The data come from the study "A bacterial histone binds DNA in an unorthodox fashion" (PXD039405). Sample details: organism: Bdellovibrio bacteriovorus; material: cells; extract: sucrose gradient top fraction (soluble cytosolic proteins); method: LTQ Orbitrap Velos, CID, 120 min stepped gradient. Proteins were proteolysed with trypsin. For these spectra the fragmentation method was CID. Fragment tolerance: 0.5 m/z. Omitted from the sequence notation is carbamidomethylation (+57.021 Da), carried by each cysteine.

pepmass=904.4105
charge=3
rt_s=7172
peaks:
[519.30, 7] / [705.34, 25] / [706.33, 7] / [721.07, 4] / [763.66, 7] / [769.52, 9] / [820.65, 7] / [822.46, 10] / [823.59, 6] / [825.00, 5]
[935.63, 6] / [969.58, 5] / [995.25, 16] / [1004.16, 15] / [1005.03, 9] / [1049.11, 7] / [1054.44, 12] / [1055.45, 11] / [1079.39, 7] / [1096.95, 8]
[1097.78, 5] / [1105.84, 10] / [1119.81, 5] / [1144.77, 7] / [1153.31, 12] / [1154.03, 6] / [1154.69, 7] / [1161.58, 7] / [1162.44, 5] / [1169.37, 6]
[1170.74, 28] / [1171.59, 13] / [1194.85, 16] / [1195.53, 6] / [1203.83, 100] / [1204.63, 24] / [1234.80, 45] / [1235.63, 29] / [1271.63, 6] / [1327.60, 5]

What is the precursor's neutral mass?
Take the m/z, subtract 1.00728, multiply what remains by 3, and you get 2710.210 Da.

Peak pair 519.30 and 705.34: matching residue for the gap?
With a residue mass of 186.08, tryptophan (W) matches the gap of 186.04.

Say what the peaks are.
- 1203.83: y19 2+
- 1234.80: b20 2+
- 1170.74: b19 2+
- 705.34: y5
- 1004.16: b17 2+
- 1054.44: y7
- 1096.95: b18 2+
- 706.33: y5 M+1
- 1161.58: b19-H2O 2+
- 519.30: y4
- 1271.63: b11
- 1169.37: y8
- 1119.81: y17 2+
- 1327.60: y10
- 721.07: y11 2+

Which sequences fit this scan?
M[Oxidation]GTPAETFKYEIGTDYWWM[Oxidation]KPQ, almost certain

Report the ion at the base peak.
m/z 1203.83 is due to y19 2+, that is, the last 19 residues (PAETFKYEIGTDYWWMKPQ), charge 2+.